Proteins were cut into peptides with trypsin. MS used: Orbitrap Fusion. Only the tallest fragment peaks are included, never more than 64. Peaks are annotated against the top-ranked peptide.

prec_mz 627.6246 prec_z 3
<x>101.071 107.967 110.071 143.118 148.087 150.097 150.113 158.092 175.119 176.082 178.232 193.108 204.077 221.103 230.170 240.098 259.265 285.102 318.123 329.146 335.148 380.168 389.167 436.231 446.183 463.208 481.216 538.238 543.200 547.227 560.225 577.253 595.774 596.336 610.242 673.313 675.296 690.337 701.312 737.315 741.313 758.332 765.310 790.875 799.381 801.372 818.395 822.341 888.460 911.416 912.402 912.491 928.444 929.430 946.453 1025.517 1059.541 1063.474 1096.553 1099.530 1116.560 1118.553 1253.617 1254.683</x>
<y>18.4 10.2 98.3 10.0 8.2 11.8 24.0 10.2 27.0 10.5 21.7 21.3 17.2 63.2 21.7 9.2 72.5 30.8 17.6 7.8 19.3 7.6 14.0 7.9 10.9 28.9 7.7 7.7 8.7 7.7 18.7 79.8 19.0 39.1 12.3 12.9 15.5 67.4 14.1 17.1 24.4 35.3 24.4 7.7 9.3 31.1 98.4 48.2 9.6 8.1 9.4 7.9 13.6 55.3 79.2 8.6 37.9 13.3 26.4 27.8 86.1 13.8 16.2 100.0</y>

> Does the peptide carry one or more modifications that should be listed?
Yep: oxidation on M1 and carbamidomethylation on C14.

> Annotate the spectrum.
175.119	y1+ +R
335.148	y2+ +C[+57.0215]
463.208	y3+ +Q
577.253	y4+ +N
690.337	y5+ +L
818.395	y6+ +Q
946.453	y7+ +Q
1059.541	y8+ +L
1116.560	y9+ +G
1253.617	y10+ +H
285.102	b2+ +M[+15.9949]H
765.310	b6+
1063.474	b9+ +GLQ
158.092	y1-NH3+
318.123	y2-NH3+
446.183	y3-NH3+
560.225	y4-NH3+
673.313	y5-NH3+
801.372	y6-NH3+
929.430	y7-NH3+
1099.530	y9-NH3+
221.103	b2-CH4SO+
610.242	b5-H2O+
701.312	b6-CH4SO+
758.332	b7-CH4SO+
737.315	a6+
436.231	internal QHGL
481.216	internal HNTQ
101.071	immonium Q
110.071	immonium H

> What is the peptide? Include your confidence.
#1 M[+15.9949]HNTQHGLQQLNQC[+57.0215]R [near certain, 99%]

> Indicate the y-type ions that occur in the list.
y1, y2, y3, y4, y5, y6, y7, y8, y9 and y10.

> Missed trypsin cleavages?
No missed sites.

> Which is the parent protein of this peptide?
Uncharacterized protein YxeD (yxeD, P54943), residues 1 to 15.